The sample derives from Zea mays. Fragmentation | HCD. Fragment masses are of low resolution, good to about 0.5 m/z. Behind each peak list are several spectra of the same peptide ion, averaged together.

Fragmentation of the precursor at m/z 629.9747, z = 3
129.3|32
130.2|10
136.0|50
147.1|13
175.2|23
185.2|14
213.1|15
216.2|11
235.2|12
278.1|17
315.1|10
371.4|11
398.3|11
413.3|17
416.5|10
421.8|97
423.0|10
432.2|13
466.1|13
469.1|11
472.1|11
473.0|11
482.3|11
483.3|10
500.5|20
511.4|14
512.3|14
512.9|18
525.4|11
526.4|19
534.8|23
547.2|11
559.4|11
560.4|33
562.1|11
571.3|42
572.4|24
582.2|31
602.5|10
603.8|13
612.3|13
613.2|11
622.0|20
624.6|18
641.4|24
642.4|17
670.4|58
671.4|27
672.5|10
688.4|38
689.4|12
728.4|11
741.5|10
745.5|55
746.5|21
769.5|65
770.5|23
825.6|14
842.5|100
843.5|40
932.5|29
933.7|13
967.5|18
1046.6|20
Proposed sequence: SGAFHAVVYNPGQQQER [0.99]
PTMs: none
Chemical formula: C82H122N26O26
Intensity explained: 56%
Bond coverage: 11 of 16
Peak labels: Y immonium 136.0, y1 175.2, b3 216.2, y7++ 421.8, y3 432.2, b5-H2O 482.3, y4 or y9++ 560.4, b6 571.3, y15+++ 582.2, b7 670.4, y5 688.4, y5 13C 689.4, y6-NH3 728.4, y6 745.5, y6 13C 746.5, b8 769.5, b8 13C 770.5, y7 842.5, y7 13C 843.5, b9 932.5, b9 13C 933.7, b10 1046.6